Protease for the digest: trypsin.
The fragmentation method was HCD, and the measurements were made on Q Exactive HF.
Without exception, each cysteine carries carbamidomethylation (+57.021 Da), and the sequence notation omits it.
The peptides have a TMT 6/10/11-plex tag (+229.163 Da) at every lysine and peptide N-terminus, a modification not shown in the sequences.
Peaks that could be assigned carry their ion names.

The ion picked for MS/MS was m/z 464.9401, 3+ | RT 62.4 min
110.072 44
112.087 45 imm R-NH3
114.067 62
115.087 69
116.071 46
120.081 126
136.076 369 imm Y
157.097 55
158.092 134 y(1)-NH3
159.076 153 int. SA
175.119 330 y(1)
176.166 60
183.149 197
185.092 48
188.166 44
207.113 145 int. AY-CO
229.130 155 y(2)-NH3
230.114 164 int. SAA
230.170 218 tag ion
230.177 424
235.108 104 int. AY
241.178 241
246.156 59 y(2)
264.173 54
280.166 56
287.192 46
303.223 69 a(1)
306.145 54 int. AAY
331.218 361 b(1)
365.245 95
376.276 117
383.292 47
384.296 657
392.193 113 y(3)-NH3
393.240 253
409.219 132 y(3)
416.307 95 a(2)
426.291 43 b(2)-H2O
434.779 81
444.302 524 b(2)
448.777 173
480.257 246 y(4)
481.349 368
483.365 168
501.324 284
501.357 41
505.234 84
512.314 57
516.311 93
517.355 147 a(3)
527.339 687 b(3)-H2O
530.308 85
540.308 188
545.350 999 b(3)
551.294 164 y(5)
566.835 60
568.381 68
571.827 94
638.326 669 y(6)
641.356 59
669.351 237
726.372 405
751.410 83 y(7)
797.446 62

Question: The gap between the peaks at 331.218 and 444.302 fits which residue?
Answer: The gap is 113.084, which matches leucine or isoleucine (L/I), residue mass 113.084.

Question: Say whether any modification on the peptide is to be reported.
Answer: No.

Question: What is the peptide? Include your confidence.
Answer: TLTPISAAYAR, 0.99

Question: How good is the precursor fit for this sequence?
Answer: The m/z should be 464.9398 in theory, so the error is +0.7 ppm.

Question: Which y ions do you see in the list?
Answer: y1, y2, y3, y4, y5, y6 and y7.